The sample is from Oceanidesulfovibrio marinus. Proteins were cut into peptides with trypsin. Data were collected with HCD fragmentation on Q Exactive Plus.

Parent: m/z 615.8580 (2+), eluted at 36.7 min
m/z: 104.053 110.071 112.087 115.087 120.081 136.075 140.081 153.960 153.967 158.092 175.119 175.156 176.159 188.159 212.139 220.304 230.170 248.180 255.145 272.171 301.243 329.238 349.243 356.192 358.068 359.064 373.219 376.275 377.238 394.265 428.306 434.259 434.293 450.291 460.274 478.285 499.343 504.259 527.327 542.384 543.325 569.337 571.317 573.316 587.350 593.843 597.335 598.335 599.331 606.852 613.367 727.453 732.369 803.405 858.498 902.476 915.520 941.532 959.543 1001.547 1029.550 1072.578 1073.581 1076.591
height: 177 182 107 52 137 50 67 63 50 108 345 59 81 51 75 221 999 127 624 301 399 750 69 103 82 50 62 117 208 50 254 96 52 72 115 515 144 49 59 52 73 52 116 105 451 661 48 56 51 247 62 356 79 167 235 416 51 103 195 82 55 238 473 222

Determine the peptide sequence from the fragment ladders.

Taking the precursor at m/z 615.8580 with its charge of 2+, we get a neutral mass of 1229.701 Da.

y ions: C-terminus first, starting mass water plus a proton (19.018):
y1 175.119: +156.101 = R
y2 272.171: +97.052 = P
y3 373.219: +101.048 = T
y4 504.259: +131.040 = M
y6 732.369: +228.110 = a gap that may be D + L/I, or E + V, or M + P (this step gives no order)
y7 803.405: +71.036 = A
y8 902.476: +99.071 = V
Last y ion to MH+: 328.23 = V with the terminal +229.16

Reading from the N-terminal end, the b series starts at a proton (1.007):
b1 329.238: +328.231 = V with the terminal +229.16
b2 428.306: +99.068 = V
b3 499.343: +71.037 = A
b5 727.453: +228.110 = a gap that may be D + L/I, or E + V, or M + P (this step gives no order)
b6 858.498: +131.045 = M
b7 959.543: +101.045 = T
The gap from the last b ion to the whole peptide (MH+, less water) is 253.16, which corresponds to a gap that may be P + R (this step gives no order)

Combined: [TMT6plex]-VVA<228.110>MTPR. These steps give only the mass of each gap.

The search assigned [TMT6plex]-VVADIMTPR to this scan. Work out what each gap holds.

- DI: calculated 228.111, observed 228.110
Total: 1229.700 Da calculated, 1229.701 Da from the precursor.

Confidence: 99%
Peaks accounted for: 104.053 imm(M), 112.087 imm(R-NH3), 158.092 y(1)-NH3, 175.119 y(1), 230.170 cleaved tag, 255.145 y(2)-NH3, 272.171 y(2), 301.243 a(1), 329.238 b(1), 356.192 y(3)-NH3, 373.219 y(3), 428.306 b(2), 499.343 b(3), 504.259 y(4), 599.331 y(5)-H2O, 606.852 p-H2O(2+), 727.453 b(5), 732.369 y(6), 803.405 y(7), 858.498 b(6), 902.476 y(8), 941.532 b(7)-H2O, 959.543 b(7)